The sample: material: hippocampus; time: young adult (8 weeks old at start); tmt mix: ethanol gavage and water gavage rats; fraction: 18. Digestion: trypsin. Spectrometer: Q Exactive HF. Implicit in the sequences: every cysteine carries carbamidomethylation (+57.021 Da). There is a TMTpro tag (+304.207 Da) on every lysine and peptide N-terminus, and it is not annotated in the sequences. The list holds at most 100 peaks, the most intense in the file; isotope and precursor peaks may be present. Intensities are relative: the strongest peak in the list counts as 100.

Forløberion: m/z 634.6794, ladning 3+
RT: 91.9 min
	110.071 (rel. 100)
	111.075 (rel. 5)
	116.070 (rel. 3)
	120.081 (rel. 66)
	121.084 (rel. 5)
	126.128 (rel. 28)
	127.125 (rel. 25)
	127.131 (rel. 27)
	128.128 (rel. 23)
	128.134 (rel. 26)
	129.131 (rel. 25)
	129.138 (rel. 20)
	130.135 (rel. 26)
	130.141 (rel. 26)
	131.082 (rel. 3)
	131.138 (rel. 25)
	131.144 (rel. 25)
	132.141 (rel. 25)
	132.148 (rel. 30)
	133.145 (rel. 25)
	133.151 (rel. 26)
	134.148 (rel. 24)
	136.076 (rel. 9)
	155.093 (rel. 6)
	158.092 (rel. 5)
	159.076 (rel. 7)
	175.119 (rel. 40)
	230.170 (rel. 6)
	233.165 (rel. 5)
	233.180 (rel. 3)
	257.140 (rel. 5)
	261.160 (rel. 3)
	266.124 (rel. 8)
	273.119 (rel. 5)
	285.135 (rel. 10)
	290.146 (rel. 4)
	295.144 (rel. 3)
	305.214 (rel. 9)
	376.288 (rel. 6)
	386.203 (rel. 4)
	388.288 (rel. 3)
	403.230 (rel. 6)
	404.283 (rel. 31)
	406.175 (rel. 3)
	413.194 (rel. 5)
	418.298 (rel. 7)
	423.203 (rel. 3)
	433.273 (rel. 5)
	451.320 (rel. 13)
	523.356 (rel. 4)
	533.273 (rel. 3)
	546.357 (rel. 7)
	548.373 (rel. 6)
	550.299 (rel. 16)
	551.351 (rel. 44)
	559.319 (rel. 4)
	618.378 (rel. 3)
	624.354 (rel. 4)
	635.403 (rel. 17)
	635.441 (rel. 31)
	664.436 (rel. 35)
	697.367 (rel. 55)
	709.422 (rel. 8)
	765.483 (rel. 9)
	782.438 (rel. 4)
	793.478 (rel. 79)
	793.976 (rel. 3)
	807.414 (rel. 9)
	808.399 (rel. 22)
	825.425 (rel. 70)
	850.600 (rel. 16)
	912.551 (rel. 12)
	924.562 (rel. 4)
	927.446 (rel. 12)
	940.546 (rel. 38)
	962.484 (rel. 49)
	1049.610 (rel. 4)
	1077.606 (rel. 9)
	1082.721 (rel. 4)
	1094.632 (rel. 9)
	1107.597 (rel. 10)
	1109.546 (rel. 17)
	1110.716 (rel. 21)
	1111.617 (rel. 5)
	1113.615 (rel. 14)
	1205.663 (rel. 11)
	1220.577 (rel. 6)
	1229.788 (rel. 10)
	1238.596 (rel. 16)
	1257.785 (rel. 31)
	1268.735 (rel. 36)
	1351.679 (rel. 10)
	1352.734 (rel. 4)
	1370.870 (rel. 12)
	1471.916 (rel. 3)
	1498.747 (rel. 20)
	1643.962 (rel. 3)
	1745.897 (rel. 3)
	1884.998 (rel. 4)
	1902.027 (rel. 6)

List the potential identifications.
VFLEFHQFFLDR, near certain

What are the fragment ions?
175.119  y1
290.146  y2
403.230  y3
550.299  y4
697.367  y5
825.425  y6
962.484  y7
1109.546  y8
1238.596  y9
1351.679  y10
1498.747  y11
404.283  b1
551.351  b2
664.436  b3
793.478  b4
940.546  b5
1077.606  b6
1205.663  b7
1352.734  b8
158.092  y1-NH3
273.119  y2-NH3
386.203  y3-NH3
533.273  y4-NH3
807.414  y6-H2O
808.399  y6-NH3
1220.577  y9-H2O
376.288  a1
523.356  a2
765.483  a4
912.551  a5
1049.610  a6
1902.027  prec
233.165  internal FL-CO
257.140  internal FH-CO
261.160  internal FL
266.124  internal HQ
285.135  internal FH
295.144  internal FF
413.194  internal FHQ
423.203  internal QFF
110.071  imm H
120.081  imm F
305.214  whole tag
126.128  reporter ion
127.125  reporter ion
127.131  reporter ion
128.128  reporter ion
128.134  reporter ion
129.131  reporter ion
129.138  reporter ion
130.135  reporter ion
130.141  reporter ion
131.138  reporter ion
131.144  reporter ion
132.141  reporter ion
132.148  reporter ion
133.145  reporter ion
133.151  reporter ion
134.148  reporter ion
111.075  imm H 13C
121.084  imm F 13C

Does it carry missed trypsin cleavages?
Missed cleavages: none.

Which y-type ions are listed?
y1, y2, y3, y4, y5, y6, y7, y8, y9, y10 and y11.

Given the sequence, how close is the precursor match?
Taking 634.6793 as the calculated m/z, the error equals +0.2 ppm.

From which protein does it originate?
Rho guanine nucleotide exchange factor 12 (Arhgef12, Q5BMA6), residues 421 to 432.